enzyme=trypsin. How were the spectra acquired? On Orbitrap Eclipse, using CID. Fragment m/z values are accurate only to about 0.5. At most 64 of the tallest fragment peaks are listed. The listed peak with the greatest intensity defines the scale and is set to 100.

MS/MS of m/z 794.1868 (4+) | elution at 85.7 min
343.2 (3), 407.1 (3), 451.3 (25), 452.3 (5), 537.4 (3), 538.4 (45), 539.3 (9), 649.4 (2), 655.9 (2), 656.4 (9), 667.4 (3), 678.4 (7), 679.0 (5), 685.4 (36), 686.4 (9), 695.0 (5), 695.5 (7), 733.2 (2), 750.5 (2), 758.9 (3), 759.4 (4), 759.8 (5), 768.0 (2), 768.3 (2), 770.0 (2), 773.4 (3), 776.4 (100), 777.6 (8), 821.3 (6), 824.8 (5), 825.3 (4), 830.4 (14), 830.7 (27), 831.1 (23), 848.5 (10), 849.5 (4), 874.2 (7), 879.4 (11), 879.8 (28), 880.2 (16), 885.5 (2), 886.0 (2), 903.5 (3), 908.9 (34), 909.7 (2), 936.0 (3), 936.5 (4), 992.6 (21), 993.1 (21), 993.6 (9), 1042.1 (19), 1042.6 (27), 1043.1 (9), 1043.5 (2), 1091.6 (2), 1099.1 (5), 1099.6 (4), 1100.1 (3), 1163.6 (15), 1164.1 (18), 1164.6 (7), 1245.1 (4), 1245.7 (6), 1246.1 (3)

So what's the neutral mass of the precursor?
Evaluating 4 × (m/z − 1.00728) gives 3172.718 Da.

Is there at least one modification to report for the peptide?
Yes, the following: a TMTpro tag on the N-terminus and a TMTpro tag on K22.

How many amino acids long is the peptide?
22 amino acid residues.

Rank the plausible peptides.
[+304.2071]-ELEEPVVVRPTSETIVNEYFSK[+304.2071]
Confidence: confident, 99%

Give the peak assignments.
451.3 = y(1), 538.4 = y(2), 685.4 = y(3), 848.5 = y(4), 1091.6 = y(6), 678.4 = b(9)^2, 936.0 = b(14)^2, 992.6 = b(15)^2, 1042.6 = b(16)^2, 1164.1 = b(18)^2, 1245.1 = b(19)^2, 667.4 = y(3)-18, 830.4 = y(4)-18, 452.3 = y(1) iso1, 539.3 = y(2) iso1, 686.4 = y(3) iso1, 849.5 = y(4) iso1